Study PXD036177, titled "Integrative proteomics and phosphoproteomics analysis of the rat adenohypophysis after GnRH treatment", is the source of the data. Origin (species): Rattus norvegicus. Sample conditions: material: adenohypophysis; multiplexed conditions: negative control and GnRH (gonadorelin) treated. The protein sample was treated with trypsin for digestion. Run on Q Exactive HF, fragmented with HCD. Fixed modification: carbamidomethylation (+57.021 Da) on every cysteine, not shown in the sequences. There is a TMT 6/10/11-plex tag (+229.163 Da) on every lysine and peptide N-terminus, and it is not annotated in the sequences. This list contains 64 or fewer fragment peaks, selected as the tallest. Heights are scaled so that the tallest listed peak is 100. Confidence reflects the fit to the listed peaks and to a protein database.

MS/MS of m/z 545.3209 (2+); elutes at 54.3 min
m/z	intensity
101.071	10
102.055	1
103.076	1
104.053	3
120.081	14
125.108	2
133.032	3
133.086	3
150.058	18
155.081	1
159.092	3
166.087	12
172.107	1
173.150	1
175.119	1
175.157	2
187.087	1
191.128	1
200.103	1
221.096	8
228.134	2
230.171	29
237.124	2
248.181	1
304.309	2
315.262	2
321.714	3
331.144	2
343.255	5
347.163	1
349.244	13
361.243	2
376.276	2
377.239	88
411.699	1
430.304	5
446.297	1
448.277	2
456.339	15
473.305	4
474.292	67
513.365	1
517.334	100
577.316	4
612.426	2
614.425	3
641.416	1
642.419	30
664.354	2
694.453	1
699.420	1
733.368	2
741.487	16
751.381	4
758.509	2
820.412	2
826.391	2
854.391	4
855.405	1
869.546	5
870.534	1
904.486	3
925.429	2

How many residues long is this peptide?
7 residues long.

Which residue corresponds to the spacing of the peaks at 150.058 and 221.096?
Gap 71.038: alanine (A), residue mass 71.037.

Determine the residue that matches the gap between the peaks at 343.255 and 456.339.
The spacing of 113.084 matches leucine or isoleucine (L/I), whose residue mass is 113.084.

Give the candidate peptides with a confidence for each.
#1 ILWVQAM (99%)

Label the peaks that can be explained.
- 101.071: Q immonium
- 104.053: M immonium
- 150.058: y1
- 159.092: W immonium
- 221.096: y2
- 230.171: intact tag
- 315.262: a1
- 331.144: y3-H2O
- 343.255: b1
- 456.339: b2
- 614.425: a3
- 642.419: b3
- 741.487: b4
- 869.546: b5

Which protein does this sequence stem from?
Calcium-dependent secretion activator 1 (Cadps, Q62717), residues 611 to 617; it is shared, with other genes numbering 2.

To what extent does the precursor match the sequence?
Calculation gives m/z 545.3200, hence an error of +1.6 ppm.

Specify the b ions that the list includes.
b1, b2, b3, b4 and b5.